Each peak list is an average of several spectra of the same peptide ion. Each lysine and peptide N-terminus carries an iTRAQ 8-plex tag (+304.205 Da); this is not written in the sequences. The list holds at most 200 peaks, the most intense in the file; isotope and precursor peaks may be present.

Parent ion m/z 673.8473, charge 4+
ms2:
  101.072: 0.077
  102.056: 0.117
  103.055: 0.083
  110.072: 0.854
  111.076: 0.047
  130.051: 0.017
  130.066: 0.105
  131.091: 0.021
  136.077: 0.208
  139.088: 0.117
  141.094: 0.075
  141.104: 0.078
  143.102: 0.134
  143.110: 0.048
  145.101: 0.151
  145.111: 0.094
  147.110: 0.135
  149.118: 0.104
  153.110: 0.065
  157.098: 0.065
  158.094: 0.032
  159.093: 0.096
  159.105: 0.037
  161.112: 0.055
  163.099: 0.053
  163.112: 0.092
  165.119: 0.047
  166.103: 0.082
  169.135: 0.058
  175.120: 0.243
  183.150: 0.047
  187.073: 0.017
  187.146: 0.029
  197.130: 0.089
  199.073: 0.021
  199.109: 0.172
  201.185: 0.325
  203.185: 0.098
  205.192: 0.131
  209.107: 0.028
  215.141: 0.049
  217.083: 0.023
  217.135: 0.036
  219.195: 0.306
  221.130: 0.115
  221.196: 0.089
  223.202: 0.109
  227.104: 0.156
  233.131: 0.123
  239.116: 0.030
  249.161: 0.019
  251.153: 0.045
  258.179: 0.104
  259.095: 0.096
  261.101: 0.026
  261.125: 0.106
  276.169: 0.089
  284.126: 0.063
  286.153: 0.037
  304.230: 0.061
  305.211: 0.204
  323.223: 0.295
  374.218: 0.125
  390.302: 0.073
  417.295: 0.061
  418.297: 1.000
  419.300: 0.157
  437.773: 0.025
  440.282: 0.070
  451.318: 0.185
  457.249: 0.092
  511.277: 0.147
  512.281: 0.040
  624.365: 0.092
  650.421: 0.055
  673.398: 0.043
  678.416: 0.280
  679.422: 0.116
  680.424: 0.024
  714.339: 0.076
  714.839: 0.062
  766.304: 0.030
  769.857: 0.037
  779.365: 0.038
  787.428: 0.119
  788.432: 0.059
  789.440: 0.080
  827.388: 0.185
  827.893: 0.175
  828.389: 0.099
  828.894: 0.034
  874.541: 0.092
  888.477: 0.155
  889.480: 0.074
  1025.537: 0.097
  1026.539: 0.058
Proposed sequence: LPYITFPEGSEEHTYLHAQR
Reliability: 0.99
PTMs: only the fixed ones
Chemical formula: C116[13C]7H182N31[15N]O36
Calculated monoisotopic mass: 2691.3600 Da
Intensity explained: 59%
Bonds covered: 11 of 19
From protein: Pyruvate dehydrogenase E1 component (aceE, P0AFG8)
Location: 437-456
Taxon: Escherichia coli
Peaks accounted for: 101.072: Imm-Q, 102.056: Imm-E, 110.072: Imm-H, 111.076: Imm-H 13C, 136.077: Imm-Y, 158.094: y1-NH3, 175.120: y1, 187.073: internal-EG, 187.146: internal-IT-CO, 197.130: internal-IT-H2O, 199.073: internal-SE-H2O, 199.109: internal-PE-CO, 209.107: internal-HA, 215.141: internal-IT, 217.083: internal-SE, 227.104: internal-PE, 233.131: internal-PY-CO, 239.116: internal-HT, 251.153: internal-LH, 259.095: internal-EE, 261.125: internal-PY, 284.126: internal-PEG, 286.153: y2-NH3, 305.211: whole tag, 374.218: y3, 390.302: a1, 418.297: b1, 419.300: b1 13C, 511.277: y4, 512.281: y4 13C, 624.365: y5, 650.421: a3, 678.416: b3, 679.422: b3 13C, 680.424: b3 13C2, 714.339: y12²⁺, 714.839: y12²⁺ 13C, 769.857: y13-H2O²⁺, 787.428: y6, 788.432: y6 13C, 827.388: y14²⁺, 827.893: y14²⁺ 13C, 828.389: y14²⁺ 13C2, 828.894: y14²⁺ 13C3, 874.541: b5-H2O, 888.477: y7, 889.480: y7 13C, 1025.537: y8, 1026.539: y8 13C

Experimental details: The sample was obtained from Escherichia coli. MS2 fragmentation method: HCD.